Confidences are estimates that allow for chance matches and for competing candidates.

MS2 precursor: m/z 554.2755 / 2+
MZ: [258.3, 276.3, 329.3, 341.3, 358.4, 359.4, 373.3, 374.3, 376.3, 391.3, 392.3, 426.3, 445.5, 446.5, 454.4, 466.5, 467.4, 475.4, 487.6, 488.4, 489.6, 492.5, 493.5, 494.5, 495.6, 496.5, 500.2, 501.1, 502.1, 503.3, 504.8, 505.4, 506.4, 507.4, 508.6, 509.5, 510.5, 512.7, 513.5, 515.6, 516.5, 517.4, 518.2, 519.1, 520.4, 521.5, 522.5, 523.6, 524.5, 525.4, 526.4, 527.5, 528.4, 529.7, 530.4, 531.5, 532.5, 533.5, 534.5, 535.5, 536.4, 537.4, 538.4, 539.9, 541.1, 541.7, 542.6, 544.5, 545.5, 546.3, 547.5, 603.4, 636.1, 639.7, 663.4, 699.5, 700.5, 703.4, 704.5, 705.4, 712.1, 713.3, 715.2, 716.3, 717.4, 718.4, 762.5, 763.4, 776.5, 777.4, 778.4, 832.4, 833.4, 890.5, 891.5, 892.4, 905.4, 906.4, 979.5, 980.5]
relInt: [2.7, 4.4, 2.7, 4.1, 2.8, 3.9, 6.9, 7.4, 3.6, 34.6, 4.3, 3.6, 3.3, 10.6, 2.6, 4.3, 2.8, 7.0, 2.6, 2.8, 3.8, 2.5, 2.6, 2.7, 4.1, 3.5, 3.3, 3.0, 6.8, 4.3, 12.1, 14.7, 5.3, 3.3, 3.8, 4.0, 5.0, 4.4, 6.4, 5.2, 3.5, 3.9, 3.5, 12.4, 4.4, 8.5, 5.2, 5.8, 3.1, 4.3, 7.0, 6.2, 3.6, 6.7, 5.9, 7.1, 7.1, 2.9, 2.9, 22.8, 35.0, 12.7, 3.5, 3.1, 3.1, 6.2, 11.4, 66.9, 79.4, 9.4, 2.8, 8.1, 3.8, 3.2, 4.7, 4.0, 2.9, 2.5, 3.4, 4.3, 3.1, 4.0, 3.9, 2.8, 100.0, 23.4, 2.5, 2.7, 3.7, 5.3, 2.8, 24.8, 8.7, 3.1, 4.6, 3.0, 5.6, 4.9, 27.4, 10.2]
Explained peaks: b2-H2O = 258.3; b2 = 276.3; b3 = 391.3; b3 isotope = 392.3; y4 = 505.4; y4 isotope = 506.4; precursor-H2O²⁺ = 545.5; b5 = 603.4; b6 = 704.5; y6 = 717.4; y6 isotope = 718.4; y7 = 832.4; y7 isotope = 833.4; y8 = 979.5; y8 isotope = 980.5
Likeliest peptide: KFDPDTTQR, 99%
Modifications: none
Share of listed intensity explained: 41%
Bonds covered: 5 of 8

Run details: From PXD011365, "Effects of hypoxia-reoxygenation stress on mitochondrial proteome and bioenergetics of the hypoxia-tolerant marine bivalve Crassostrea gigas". The sample under study is from Magallana gigas. Recorded for this sample: material: gill mitochondria; extract: phosphoprotein-enriched mitochondrial proteins. Digestion was done with trypsin. Fragment m/z values are accurate only to about 0.5.